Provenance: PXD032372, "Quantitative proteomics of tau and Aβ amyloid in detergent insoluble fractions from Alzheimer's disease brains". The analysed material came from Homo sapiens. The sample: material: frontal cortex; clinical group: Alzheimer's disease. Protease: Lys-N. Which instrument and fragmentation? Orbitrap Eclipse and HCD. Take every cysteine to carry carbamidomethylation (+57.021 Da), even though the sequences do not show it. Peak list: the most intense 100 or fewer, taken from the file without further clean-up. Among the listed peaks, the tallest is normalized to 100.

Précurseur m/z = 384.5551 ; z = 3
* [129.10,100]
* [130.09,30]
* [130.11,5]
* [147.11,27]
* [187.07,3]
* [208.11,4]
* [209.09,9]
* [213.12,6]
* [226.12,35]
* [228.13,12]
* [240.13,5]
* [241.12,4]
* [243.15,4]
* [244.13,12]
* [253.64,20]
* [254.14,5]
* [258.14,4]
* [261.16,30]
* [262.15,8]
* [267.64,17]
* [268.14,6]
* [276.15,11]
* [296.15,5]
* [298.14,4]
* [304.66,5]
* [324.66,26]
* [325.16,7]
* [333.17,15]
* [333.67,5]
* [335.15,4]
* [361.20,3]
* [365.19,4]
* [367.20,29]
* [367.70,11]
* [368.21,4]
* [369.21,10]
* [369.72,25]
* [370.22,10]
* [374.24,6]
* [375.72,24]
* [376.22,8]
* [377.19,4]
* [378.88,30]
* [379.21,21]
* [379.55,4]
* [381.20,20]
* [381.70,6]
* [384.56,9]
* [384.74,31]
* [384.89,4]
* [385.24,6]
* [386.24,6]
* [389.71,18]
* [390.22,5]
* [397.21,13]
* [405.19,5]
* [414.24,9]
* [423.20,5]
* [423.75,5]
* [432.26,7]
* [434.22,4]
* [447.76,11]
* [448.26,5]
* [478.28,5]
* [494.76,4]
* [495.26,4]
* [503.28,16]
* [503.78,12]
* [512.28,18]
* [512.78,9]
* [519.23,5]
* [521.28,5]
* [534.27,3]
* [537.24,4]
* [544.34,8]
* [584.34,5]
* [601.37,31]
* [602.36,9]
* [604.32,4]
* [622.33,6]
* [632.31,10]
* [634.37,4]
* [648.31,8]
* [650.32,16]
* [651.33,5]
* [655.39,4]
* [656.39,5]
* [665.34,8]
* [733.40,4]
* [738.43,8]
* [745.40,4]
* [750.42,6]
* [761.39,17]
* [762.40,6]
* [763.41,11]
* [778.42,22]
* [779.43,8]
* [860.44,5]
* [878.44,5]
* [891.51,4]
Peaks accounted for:
147.11	y1
261.16	y2
374.24	y3
544.34	y5
601.37	y6
738.43	y7
369.72	y7++
447.76	y9++
512.28	y10++
258.14	b2
414.24	b4
276.15	b5++
304.66	b6++
665.34	b7
333.17	b7++
778.42	b8
389.71	b8++
891.51	b9
503.28	b10++
129.10	y1-H2O
130.09	y1-NH3
243.15	y2-H2O
244.13	y2-NH3
584.34	y6-NH3
361.20	y7-NH3++
240.13	b2-H2O
241.12	b2-NH3
298.14	b3-NH3
397.21	b4-NH3
534.27	b5-NH3
267.64	b5-NH3++
296.15	b6-NH3++
648.31	b7-NH3
324.66	b7-NH3++
761.39	b8-NH3
381.20	b8-NH3++
494.76	b10-NH3++
386.24	a4
750.42	a8
378.88	prec-NH3+++
384.56	prec+++
187.07	EG internal
228.13	IN internal
365.19	HGGL internal
423.20	EGVH internal
130.11	y1-H2O 13C
268.14	b5-NH3++ 13C
325.16	b7-NH3++ 13C
333.67	b7++ 13C
370.22	y7++ 13C
379.21	prec-NH3+++ 13C
379.55	prec-NH3+++ 13C2
381.70	b8-NH3++ 13C
384.89	prec+++ 13C
390.22	b8++ 13C
448.26	y9++ 13C
503.78	b10++ 13C
512.78	y10++ 13C
602.36	y6 13C
762.40	b8-NH3 13C
779.43	b8 13C
Top candidate: KEGVHGGLINK, probability 99%
Mods: none; Molecular formula: C50H86N16O15; Error: -2.1 ppm; Bond coverage: 9 of 10; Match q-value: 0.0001; Measured neutral mass: 1150.643 Da